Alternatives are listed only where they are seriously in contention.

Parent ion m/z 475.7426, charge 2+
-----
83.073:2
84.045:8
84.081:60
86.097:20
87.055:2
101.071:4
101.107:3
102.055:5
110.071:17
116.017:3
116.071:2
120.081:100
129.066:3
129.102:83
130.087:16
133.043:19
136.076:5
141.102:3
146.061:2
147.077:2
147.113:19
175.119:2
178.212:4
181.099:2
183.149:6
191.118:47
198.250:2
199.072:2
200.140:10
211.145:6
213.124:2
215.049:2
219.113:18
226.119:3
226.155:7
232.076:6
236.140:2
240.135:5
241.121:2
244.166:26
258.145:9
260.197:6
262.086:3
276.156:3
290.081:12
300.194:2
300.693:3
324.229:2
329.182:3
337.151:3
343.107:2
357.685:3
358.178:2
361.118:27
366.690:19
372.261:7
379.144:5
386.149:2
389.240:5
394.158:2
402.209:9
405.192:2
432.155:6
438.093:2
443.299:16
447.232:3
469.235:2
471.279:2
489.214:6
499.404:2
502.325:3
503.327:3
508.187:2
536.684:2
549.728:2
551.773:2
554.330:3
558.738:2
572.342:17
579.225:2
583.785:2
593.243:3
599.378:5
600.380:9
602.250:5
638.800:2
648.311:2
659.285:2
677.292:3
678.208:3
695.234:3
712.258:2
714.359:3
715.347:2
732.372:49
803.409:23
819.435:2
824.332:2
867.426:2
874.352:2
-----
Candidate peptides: {"FAC[+57.0215]EAKPK": "99%"}
Modifications: carbamidomethylation on C3
Molecular formula: C42H67N11O12S
Calculated mass: 949.4691 Da
Explained intensity: 75%
Bonds covered: 7 of 7
Residues the ladder does not order: none
Assignments: 147.113 -> y1+; 244.166 -> y2+; 372.261 -> y3+; 443.299 -> y4+; 572.342 -> y5+; 732.372 -> y6+; 366.690 -> y6++; 803.409 -> y7+; 402.209 -> y7++; 219.113 -> b2+; 379.144 -> b3+; 508.187 -> b4+; 579.225 -> b5+; 129.102 -> y1-H2O+; 130.087 -> y1-NH3+; 226.155 -> y2-H2O+; 554.330 -> y5-H2O+; 714.359 -> y6-H2O+; 715.347 -> y6-NH3+; 357.685 -> y6-H2O++; 358.178 -> y6-NH3++; 191.118 -> a2+; 200.140 -> int. AK; 232.076 -> int. AC[+57.0215]; 262.086 -> int. C[+57.0215]E-CO; 290.081 -> int. C[+57.0215]E; 329.182 -> int. EAK; 343.107 -> int. AC[+57.0215]E-H2O; 361.118 -> int. AC[+57.0215]E; 432.155 -> int. AC[+57.0215]EA; 489.214 -> int. C[+57.0215]EAK; 84.045 -> imm E-H2O; 84.081 -> imm K-NH3; 101.107 -> imm K; 102.055 -> imm E; 120.081 -> imm F; 133.043 -> imm C(cam)

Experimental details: The sample comes from Borreliella burgdorferi. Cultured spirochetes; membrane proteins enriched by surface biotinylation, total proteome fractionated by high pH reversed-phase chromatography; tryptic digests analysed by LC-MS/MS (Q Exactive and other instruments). Conditions of this sample: run type: fraction series; strain: B31-5A4; extract: total proteome, high pH reversed-phase fractionation; fraction: fraction 11.